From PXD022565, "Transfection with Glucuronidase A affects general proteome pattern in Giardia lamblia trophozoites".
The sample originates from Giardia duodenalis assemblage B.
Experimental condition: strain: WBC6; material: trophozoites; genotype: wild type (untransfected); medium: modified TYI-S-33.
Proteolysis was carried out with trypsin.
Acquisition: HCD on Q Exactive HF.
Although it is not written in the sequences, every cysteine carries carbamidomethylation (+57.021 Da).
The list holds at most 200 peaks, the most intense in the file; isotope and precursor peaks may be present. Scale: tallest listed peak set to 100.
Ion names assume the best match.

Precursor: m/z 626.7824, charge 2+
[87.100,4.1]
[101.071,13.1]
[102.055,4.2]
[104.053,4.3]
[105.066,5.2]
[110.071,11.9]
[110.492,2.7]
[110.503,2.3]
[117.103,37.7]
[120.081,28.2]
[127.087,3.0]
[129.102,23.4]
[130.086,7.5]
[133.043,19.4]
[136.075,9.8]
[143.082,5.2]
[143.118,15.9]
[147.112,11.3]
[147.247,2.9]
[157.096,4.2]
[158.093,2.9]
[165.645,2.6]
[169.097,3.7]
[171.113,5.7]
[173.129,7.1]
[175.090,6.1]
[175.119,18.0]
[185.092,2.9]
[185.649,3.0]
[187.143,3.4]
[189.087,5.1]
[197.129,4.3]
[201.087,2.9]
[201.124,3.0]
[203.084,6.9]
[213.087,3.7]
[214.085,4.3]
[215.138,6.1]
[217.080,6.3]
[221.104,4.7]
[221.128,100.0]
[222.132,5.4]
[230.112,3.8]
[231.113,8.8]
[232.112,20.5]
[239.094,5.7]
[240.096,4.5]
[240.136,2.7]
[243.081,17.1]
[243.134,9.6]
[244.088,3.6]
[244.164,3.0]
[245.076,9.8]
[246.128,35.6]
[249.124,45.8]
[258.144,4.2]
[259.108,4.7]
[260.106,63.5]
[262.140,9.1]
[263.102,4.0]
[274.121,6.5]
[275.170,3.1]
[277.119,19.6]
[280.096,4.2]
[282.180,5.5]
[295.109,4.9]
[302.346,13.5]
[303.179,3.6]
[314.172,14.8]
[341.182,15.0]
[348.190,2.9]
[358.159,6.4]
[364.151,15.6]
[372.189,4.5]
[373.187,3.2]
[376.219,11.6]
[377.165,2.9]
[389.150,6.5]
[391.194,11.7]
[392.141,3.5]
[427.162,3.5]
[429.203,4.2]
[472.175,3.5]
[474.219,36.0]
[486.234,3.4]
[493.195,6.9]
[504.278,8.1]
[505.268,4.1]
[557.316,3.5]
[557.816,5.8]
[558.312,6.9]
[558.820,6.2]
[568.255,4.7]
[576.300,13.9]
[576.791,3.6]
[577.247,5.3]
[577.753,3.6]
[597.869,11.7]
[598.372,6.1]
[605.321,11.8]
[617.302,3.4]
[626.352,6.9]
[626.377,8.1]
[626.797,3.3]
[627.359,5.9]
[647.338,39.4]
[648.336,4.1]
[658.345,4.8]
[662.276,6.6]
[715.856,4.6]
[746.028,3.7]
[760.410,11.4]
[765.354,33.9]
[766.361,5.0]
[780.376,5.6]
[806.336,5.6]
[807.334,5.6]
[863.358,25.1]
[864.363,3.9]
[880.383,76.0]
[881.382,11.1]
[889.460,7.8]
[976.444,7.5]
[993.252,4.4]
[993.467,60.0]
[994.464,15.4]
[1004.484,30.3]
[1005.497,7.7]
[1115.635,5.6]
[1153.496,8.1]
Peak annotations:
175.119: y1
391.194: y3
504.278: y4
605.321: y5
765.354: y6
880.383: y7
993.467: y8
1153.496: y9
577.247: y9(2+)
260.106: b2
373.187: b3
158.093: y1-NH3
863.358: y7-NH3
976.444: y8-NH3
232.112: a2
389.150: internal CID
102.055: imm E
133.043: imm C(cam)
577.753: y9(2+) isotope
766.361: y6 isotope
864.363: y7-NH3 isotope
881.382: y7 isotope
994.464: y8 isotope
Assignment: VCIDCTLSER
Conf.: good
Formula: C49H85N15O19S2; Monoisotopic mass: 1251.5588 Da; Intensity explained: 30%; Backbone bonds with an ion: 8 of 9; Precursor neutral mass: 1251.550 Da; Order taken from the database: S8-E9
Probable co-eluting peptide: TFDEIAAETQK (2+, m/z 626.81): y1 147.112, b2 249.124, y2 275.170, b3 364.151, y3 376.219, b4 493.195, y5 576.300, y6 647.338, y8 889.460, y9 1004.484